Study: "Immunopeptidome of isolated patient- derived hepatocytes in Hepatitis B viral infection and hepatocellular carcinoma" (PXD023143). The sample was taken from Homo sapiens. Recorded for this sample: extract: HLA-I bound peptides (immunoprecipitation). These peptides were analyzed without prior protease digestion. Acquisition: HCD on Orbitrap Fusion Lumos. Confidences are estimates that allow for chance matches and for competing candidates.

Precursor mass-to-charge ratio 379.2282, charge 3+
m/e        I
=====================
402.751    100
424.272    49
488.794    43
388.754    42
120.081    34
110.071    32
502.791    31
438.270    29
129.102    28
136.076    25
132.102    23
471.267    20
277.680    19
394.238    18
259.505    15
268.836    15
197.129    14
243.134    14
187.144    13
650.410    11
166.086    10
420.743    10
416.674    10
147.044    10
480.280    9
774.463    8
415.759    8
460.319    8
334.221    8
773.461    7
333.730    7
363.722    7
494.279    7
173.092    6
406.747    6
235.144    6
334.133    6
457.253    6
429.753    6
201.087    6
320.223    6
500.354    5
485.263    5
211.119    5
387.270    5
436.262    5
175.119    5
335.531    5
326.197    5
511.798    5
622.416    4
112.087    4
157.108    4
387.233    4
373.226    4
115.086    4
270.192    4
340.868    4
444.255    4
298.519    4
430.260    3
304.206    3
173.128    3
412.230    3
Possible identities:
#1 RLQRIHAEI 99%
Monoisotopic mass: 1134.6622 Da; Error: +0.5 ppm; Explained intensity: 38%; Bond coverage: 6 of 8; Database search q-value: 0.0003; Measured neutral mass: 1134.663 Da; Order not shown by the fragments: R1-L2, Q3-R4
Peak assignments:
mz,ion
402.751,b(6)²⁺
110.071,imm H
502.791,b(8)²⁺
438.270,b(7)²⁺
132.102,y(1)
277.680,b(4)²⁺
394.238,b(6)-NH3²⁺
243.134,y(2)-H2O
650.410,b(5)-NH3
334.221,b(5)²⁺
494.279,b(8)-NH3²⁺
429.753,b(7)-NH3²⁺
112.087,imm R-NH3
373.226,prec-H2O³⁺
270.192,b(2)